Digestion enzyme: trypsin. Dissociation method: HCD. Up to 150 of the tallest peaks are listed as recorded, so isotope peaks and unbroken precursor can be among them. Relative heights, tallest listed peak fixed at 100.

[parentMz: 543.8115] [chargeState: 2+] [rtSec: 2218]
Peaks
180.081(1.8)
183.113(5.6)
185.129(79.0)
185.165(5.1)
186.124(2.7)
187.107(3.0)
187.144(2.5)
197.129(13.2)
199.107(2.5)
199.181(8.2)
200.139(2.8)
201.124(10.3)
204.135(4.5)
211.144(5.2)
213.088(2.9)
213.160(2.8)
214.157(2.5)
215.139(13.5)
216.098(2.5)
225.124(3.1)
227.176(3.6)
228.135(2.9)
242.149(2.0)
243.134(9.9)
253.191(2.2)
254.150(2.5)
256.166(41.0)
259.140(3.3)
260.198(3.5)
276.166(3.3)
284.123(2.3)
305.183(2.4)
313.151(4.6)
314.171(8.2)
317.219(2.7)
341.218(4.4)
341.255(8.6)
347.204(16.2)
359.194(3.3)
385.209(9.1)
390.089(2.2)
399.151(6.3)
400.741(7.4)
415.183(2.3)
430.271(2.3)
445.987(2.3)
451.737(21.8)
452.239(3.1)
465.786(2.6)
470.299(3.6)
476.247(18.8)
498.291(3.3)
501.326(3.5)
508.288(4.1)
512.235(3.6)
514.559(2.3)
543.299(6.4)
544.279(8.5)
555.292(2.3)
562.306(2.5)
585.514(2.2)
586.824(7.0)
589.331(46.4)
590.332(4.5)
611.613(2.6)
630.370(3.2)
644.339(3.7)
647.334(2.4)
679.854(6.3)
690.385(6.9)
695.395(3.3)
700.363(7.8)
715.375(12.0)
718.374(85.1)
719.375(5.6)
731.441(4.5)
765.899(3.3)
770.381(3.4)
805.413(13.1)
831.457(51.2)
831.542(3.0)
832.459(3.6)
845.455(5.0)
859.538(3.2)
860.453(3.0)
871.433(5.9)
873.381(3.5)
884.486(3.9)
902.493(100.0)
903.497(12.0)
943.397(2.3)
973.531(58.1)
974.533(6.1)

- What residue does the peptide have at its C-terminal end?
  R (arginine).

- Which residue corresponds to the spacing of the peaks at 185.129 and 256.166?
  Measured gap 71.037 versus residue mass 71.037: a match to alanine (A).

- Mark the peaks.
  y2 +TR (276.166), y3 +A (347.204), y4 +E (476.247), y5 +I (589.331), y6 +E (718.374), y7 +L (831.457), y8 +A (902.493), y9 +A (973.531), b2 +IA (185.129), b3 +A (256.166), b5 +LE (498.291), y2-NH3 (259.140), y6-H2O (700.363), y8-H2O (884.486), a5 (470.299), internal LE-CO (215.139), internal LE-H2O (225.124), internal LE (243.134), internal ALE (314.171), internal AALE (385.209), y5 M+1 (590.332), y6 M+1 (719.375), y7 M+1 (832.459), y8 M+1 (903.497), y9 M+1 (974.533)

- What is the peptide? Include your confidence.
  IAALEIEATR, 99%

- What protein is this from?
  Transcriptional regulator (CT1569, Q8KC57), residues 264 to 273.

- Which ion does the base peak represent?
  The identity of the m/z 902.493 peak is y8: the last 8 residues (ALEIEATR), charge 1+.

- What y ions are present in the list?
  y2, y3, y4, y5, y6, y7, y8 and y9.

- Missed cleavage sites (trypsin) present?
  No.